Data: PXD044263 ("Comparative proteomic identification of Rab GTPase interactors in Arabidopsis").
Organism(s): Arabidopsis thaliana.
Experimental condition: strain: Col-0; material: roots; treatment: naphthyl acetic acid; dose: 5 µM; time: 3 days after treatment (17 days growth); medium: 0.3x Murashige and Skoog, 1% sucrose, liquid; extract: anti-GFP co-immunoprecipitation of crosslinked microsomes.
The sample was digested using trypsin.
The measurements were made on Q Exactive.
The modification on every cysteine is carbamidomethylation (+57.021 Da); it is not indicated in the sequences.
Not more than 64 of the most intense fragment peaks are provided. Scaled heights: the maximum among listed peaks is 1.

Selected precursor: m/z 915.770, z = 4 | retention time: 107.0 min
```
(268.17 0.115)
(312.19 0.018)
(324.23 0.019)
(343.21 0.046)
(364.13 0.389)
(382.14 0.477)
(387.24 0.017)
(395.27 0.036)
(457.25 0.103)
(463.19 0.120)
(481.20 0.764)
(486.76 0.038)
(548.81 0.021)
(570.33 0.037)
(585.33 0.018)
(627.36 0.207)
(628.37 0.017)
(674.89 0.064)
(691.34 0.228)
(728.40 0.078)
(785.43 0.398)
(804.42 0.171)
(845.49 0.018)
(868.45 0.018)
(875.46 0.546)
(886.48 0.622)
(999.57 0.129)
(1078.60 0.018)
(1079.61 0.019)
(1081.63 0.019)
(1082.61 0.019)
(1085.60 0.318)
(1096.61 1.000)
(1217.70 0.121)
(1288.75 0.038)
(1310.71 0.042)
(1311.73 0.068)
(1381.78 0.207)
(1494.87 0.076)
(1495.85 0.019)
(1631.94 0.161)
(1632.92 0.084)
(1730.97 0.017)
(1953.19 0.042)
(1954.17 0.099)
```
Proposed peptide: (+42.01)-DSHVPILAPLPIGFAVFLVHLATIPITGTGINPAR [0.90]
Formula: C173H275N43O44; Calculated monoisotopic mass: 3659.0603 Da; Intensity explained: 90%; Backbone bonds with an ion: 20 of 34; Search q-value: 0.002; Measured neutral mass: 3659.051 Da
Peaks accounted for: 1096.61: y11; 481.20: b4; 886.48: y9; 875.46: b8; 382.14: b3; 785.43: y8; 364.13: b3-H2O; 1085.60: b10; 691.34: b6; 627.36: y6; 1381.78: y14; 804.42: b7; 1631.94: y16; 999.57: y10; 463.19: b4-H2O; 268.17: internal-PIG; 457.25: y4; 728.40: y7; 1494.87: y15; 343.21: y3; 486.76: b9^2+; 570.33: y5; 395.27: internal-PILA; 548.81: y11^2+; 324.23: internal-PIL; 1079.61: y11-H2O iso1; 312.19: internal-TIP; 1078.60: y11-H2O; 868.45: y9-H2O; 1730.97: y17